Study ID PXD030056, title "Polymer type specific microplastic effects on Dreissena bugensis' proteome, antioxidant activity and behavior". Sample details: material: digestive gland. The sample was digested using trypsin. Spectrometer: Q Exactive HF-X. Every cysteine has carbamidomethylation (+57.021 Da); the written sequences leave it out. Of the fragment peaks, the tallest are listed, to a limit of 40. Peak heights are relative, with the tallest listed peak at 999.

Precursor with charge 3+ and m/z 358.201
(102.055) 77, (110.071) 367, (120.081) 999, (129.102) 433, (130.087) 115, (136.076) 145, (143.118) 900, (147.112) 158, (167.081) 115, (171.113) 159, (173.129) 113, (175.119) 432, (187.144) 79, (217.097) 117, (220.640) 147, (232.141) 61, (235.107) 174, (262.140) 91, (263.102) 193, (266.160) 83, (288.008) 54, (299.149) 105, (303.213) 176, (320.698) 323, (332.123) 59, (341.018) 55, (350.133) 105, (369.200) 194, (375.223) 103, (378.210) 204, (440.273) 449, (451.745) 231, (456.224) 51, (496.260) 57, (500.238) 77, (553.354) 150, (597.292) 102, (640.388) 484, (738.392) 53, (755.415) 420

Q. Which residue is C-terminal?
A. Residue: arginine (R).

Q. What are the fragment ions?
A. imm(H) = 110.071, imm(F) = 120.081, a2 = 143.118, b2 = 171.113, y1 = 175.119, y3^2+ = 220.640, internal-FD-28 = 235.107, internal-FD = 263.102, internal-HK = 266.160, y2 = 303.213, y5^2+ = 320.698, internal-FDS-18 = 332.123, internal-FDS = 350.133, y6^2+ = 378.210, y3 = 440.273, y7^2+ = 451.745, y4 = 553.354, y5 = 640.388, y6-17 = 738.392, y6 = 755.415

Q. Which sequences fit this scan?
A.
- AVFDSLHKR (confidence 99%)

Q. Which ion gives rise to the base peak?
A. m/z 120.081 is labelled imm(F), which refers to the immonium ion of phenylalanine.

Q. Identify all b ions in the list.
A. b2.

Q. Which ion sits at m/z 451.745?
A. The annotation at m/z 451.745 is y7^2+, which stands for the last 7 residues (FDSLHKR), charge 2+.